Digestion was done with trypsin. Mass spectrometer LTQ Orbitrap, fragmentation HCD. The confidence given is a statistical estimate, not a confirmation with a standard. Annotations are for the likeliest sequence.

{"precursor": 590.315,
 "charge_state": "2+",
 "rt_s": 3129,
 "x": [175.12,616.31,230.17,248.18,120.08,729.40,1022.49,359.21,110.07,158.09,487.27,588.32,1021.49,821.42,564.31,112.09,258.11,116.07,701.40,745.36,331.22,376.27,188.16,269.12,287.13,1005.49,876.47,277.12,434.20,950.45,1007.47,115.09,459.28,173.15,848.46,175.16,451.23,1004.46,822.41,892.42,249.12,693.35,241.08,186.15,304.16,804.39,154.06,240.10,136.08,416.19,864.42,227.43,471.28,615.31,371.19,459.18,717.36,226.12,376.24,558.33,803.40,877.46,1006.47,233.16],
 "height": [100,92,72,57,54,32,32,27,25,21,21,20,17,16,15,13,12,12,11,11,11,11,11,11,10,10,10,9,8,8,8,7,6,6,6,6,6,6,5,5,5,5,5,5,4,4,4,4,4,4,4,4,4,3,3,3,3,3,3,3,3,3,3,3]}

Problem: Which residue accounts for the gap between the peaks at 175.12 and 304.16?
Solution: For a gap of 129.04, the match is glutamate (E), with residue mass 129.04.

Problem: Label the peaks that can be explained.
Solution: 175.12 (y1), 616.31 (b3), 230.17 (whole tag), 120.08 (F immonium), 729.40 (b4), 359.21 (b1), 158.09 (y1-NH3), 487.27 (b2), 588.32 (a3), 821.42 (y6), 564.31 (y4), 112.09 (R-NH3 immonium), 258.11 (QE internal), 701.40 (a4), 331.22 (a1), 287.13 (y2-NH3), 876.47 (b5), 277.12 (FE internal), 434.20 (y3-NH3), 459.28 (a2), 451.23 (y3), 249.12 (FE-CO internal), 693.35 (y5), 304.16 (y2), 804.39 (y6-NH3), 240.10 (QE-H2O internal), 371.19 (QEI internal), 803.40 (y6-H2O)

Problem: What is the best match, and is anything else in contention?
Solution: (tmt)-EQEIFER
Certainty: fairly high, 85%
Alternative assignments: (tmt)-EQELFER, very low, 15%
The I/L forms fit the peaks equally well.

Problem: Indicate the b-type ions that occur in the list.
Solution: b1, b2, b3, b4 and b5.